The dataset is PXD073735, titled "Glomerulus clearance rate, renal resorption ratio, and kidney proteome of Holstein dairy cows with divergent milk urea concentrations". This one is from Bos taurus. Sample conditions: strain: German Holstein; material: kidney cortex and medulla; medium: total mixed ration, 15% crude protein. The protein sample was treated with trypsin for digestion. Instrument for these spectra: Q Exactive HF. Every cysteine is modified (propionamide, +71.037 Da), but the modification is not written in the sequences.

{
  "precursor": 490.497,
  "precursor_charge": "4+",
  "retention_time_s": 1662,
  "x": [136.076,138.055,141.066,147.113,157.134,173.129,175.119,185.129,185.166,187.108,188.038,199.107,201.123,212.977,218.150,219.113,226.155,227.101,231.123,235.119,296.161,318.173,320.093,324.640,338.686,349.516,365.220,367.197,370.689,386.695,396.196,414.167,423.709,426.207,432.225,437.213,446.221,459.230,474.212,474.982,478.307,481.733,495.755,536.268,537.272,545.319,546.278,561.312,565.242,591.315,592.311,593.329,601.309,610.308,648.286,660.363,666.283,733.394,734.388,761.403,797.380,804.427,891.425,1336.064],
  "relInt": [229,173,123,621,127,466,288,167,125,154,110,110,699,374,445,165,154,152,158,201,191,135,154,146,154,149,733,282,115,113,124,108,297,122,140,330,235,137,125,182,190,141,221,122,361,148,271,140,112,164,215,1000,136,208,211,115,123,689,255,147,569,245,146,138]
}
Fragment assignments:
- y1, 147.113
- a2, 173.129
- internal PE-CO, 199.107
- b2, 201.123
- y2, 218.150
- internal FA, 219.113
- internal PK, 226.155
- internal PE, 227.101
- internal HP, 235.119
- internal GM[+15.9949]D, 320.093
- y6-CH4SO++, 338.686
- y3, 365.220
- y6++, 370.689
- y8-NH3++, 426.207
- y4, 478.307
- b9++, 495.755
- b10-H2O++, 537.272
- b5-H2O, 545.319
- b10++, 546.278
- y5, 593.329
- b12-H2O++, 601.309
- b12++, 610.308
- y7, 797.380
- y8-CH4SO, 804.427
Sequence: LSPKHPESNTAGM[+15.9949]DIFAK
Est. probability: 0.99
Modified residues: oxidation on M13 | Chemical formula: C85H135N23O28S | Calculated mass: 1957.9568 Da | Matched intensity: 51% | Order taken from the database: L1-S2, P3-N9